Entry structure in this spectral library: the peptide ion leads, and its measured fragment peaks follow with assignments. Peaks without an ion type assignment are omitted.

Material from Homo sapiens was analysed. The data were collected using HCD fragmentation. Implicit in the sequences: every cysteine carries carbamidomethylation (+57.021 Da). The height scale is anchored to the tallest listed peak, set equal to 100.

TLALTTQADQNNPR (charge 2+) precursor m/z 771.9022
187.146 / 58.0 [a2]
215.141 / 100.0 [b2]
272.174 / 22.8 [y2]
286.179 / 84.7 [b3]
399.267 / 17.1 [b4]
572.779 / 13.8 [y10(2+)]
743.349 / 42.3 [y6]
814.388 / 69.2 [y7]
1043.490 / 81.2 [y9]
1144.544 / 81.0 [y10]
Est. probability: 0.99